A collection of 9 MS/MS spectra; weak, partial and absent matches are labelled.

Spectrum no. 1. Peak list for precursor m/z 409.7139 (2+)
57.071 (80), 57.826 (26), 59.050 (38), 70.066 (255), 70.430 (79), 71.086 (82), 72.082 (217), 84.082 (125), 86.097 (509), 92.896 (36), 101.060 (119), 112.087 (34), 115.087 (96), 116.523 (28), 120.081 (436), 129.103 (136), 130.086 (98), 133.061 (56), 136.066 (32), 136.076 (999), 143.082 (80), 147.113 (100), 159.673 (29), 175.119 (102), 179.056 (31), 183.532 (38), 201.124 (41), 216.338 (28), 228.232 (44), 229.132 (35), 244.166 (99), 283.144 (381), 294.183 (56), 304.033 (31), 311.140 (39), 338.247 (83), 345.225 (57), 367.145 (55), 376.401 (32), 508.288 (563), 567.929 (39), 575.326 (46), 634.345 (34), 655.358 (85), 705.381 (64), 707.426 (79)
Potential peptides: not identified
Measured neutral mass: 817.413 Da

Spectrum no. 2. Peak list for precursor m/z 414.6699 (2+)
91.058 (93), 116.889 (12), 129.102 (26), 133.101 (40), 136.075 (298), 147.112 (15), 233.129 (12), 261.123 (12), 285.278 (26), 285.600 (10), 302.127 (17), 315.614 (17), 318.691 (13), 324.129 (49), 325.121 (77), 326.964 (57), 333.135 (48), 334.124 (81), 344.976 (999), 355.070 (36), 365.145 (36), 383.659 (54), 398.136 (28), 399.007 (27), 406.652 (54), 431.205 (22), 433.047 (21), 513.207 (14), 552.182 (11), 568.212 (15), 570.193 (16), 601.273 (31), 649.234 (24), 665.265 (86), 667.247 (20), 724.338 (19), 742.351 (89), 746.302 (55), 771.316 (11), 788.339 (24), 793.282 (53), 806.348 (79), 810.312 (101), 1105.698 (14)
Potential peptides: not identified
Measured neutral mass: 827.325 Da

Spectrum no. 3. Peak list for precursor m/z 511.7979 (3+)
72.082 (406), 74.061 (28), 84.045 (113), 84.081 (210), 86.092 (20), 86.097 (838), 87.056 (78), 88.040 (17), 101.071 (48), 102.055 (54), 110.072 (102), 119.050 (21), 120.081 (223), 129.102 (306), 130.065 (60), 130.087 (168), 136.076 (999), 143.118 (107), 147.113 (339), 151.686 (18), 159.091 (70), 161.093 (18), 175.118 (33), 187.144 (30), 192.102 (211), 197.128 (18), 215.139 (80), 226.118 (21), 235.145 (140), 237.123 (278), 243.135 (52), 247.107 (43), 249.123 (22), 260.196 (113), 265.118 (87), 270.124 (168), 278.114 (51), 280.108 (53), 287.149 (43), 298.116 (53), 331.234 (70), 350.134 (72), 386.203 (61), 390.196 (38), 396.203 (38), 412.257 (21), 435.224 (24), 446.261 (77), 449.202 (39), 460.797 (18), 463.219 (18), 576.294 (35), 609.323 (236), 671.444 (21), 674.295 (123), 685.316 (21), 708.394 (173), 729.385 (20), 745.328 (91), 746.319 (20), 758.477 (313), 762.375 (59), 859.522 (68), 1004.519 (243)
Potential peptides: no peptide assigned
Measured neutral mass: 1532.372 Da

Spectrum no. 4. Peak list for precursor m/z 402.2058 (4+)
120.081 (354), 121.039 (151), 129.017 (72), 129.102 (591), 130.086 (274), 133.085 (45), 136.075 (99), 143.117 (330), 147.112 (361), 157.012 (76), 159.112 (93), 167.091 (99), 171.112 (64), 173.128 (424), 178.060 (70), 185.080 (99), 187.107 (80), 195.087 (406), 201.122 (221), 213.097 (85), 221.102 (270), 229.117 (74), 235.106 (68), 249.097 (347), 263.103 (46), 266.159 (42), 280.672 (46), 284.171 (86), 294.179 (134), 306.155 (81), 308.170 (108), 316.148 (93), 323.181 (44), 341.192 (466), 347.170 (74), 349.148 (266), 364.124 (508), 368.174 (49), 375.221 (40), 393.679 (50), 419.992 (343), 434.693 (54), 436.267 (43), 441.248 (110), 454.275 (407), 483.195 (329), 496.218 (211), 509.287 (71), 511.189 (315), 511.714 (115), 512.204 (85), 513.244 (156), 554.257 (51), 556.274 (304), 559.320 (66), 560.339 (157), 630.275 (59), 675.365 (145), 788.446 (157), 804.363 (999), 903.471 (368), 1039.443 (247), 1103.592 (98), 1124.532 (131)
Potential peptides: none found
Measured neutral mass: 1604.794 Da

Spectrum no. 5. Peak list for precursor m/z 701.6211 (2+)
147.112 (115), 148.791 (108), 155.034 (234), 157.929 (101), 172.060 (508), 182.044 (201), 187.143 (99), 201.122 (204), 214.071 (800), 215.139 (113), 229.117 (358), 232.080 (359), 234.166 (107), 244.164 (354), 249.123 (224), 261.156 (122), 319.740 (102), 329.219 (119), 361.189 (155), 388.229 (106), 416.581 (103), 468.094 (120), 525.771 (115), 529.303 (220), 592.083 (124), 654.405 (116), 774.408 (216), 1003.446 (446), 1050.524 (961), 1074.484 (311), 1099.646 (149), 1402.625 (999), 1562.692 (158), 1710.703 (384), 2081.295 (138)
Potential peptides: unknown
Measured neutral mass: 1401.228 Da

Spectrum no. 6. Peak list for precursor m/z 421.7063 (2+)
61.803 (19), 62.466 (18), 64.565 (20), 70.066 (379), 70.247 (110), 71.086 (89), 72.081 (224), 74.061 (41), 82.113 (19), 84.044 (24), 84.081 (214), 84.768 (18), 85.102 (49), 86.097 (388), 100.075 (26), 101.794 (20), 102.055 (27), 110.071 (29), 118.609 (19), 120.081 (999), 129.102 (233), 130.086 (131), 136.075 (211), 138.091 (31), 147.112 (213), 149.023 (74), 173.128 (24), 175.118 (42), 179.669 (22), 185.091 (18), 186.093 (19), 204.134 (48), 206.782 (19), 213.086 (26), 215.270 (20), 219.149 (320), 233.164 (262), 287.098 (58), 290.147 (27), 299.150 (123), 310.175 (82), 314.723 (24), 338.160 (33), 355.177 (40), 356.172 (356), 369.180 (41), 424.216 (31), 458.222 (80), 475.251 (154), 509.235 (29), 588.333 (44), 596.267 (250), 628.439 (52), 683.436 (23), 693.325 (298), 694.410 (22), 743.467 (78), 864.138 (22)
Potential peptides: unidentified
Measured neutral mass: 841.398 Da

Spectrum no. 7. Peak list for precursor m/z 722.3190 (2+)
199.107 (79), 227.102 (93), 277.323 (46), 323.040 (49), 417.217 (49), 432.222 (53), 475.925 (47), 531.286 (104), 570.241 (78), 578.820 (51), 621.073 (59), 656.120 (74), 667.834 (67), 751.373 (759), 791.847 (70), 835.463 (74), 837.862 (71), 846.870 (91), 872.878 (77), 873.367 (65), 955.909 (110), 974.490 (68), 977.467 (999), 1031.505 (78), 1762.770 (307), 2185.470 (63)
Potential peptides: none found
Measured neutral mass: 1442.623 Da

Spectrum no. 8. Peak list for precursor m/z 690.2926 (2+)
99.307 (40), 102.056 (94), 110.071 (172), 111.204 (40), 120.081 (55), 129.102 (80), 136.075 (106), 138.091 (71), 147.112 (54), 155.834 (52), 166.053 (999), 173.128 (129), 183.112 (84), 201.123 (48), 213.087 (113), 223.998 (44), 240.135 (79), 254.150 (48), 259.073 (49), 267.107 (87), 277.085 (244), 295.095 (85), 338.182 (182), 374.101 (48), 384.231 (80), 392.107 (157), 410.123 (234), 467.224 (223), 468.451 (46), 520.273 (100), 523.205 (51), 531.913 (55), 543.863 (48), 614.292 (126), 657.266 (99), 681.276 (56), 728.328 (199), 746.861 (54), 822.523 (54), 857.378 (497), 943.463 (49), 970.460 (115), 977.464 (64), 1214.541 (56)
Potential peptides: no confident match
Measured neutral mass: 1378.571 Da

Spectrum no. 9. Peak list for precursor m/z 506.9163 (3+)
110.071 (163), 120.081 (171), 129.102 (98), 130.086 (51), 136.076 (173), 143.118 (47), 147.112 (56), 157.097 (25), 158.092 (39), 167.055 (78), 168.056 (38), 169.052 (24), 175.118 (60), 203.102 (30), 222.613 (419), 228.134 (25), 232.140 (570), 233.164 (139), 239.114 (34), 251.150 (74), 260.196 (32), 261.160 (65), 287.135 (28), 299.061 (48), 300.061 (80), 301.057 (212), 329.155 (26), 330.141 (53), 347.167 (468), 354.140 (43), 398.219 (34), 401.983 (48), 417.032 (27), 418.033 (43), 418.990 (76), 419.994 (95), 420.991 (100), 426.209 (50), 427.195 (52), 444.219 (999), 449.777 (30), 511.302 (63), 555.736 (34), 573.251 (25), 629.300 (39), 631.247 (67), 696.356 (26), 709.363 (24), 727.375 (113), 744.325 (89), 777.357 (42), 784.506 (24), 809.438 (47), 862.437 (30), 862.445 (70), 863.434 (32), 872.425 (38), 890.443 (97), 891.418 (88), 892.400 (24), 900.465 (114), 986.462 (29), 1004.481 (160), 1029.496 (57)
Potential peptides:
* ATAYSYTSVEDALK (prob. 0.35)
Measured neutral mass: 1517.727 Da
Labelled peaks: 136.076: immonium Y, 129.102: y1-H2O, 862.445: y8, 147.112: y1, 130.086: y1-NH3, 629.300: y11-H2O++, 260.196: y2

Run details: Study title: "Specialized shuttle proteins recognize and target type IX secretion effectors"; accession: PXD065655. The sample derives from Flavobacterium johnsoniae. The peptides come from proteins digested with trypsin. Instrument of acquisition: Q Exactive Plus. The software merged each recognised isotope cluster into one peak at charge 1.